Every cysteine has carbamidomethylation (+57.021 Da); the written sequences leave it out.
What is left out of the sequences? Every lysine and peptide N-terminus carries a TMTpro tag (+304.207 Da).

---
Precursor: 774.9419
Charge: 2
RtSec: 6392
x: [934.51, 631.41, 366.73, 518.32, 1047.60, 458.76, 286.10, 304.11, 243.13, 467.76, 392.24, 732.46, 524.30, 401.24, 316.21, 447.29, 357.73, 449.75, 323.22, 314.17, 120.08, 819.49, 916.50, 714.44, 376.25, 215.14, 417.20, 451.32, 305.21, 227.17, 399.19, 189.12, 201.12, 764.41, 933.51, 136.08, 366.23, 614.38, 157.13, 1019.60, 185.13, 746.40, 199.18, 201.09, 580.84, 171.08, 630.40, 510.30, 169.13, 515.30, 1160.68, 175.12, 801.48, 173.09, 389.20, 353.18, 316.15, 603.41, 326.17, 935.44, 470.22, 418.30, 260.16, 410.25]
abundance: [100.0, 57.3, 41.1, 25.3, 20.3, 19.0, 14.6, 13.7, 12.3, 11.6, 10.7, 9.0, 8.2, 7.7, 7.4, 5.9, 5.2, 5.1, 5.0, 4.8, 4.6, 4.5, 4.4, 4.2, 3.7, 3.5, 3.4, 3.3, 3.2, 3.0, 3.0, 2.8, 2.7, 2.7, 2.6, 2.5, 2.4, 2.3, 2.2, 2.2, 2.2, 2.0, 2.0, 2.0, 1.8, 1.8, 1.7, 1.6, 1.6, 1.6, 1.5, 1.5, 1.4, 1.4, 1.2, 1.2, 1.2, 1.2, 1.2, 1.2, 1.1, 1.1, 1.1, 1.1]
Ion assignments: 189.12 [y_2 +LG], 260.16 [y_3 +A], 389.20 [y_4 +E], 376.25 [b_1 +A], 447.29 [b_2 +A], 518.32 [b_3 +A], 631.41 [b_4 +I], 732.46 [b_5 +T], 819.49 [b_6 +S], 934.51 [b_7 +D], 1047.60 [b_8 +I], 1160.68 [b_9 +L], 714.44 [b_5-H2O], 801.48 [b_6-H2O], 916.50 [b_7-H2O], 603.41 [a_4], 1019.60 [a_8], 157.13 [internal AI-CO], 173.09 [internal EA-CO], 185.13 [internal AI], 199.18 [internal IL-CO], 201.09 [internal EA], 215.14 [internal IT], 227.17 [internal IL], 243.13 [internal LE], 286.10 [internal TSD-H2O], 304.11 [internal TSD], 314.17 [internal LEA], 316.15 [internal SDI], 417.20 [internal ITSD], 305.21 [intact tag]
Peptide call: AAAITSDILEALG
Confidence: almost certain
PTMs: only the fixed ones; Chemical formula: C62[13C]7H118N14[15N]2O23; Mass error: -2.5 ppm; Matched intensity: 65%; Bond coverage: 11 of 12; Protein match: Periostin (POSTN, Q15063); Position in protein: 252-264; Organism: Homo sapiens

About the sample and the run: Derived from Homo sapiens. Cleavage enzyme: trypsin. The measurements used Orbitrap Exploris 480 as the mass spectrometer and HCD for fragmentation.